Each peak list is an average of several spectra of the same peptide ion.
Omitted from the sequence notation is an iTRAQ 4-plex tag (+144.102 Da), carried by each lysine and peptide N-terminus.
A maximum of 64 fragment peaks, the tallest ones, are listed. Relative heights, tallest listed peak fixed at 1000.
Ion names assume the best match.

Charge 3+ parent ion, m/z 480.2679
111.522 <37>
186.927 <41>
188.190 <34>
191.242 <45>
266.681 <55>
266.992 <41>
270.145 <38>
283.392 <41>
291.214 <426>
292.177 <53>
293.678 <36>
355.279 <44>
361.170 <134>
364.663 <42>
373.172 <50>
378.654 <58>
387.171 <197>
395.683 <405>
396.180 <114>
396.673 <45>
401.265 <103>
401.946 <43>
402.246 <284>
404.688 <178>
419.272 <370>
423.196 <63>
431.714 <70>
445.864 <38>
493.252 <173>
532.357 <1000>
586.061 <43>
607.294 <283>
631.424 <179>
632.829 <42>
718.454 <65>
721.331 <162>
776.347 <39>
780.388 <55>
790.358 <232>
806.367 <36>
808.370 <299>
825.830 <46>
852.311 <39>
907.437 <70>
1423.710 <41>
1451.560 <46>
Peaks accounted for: [(291.214, "y1 +K"), (419.272, "y2 +Q"), (532.357, "y3 +L"), (266.681, "y3++"), (631.424, "y4 +V"), (718.454, "y5 +S"), (292.177, "b1 +F"), (493.252, "b3 +SN"), (607.294, "b4 +N"), (721.331, "b5 +N"), (808.370, "b6 +S"), (907.437, "b7 +V"), (401.265, "y2-H2O"), (402.246, "y2-NH3"), (790.358, "b6-H2O")]
Assignment: FSNNNSVLQK
Confidence: 99%
Modified residues: only the fixed ones | Calculated monoisotopic mass: 1437.7820 Da | Backbone bonds with an ion: 8 of 9 | Order not shown by the fragments: S2-N3

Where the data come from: The sample was obtained from Plasmodium falciparum. For these spectra the fragmentation method was HCD.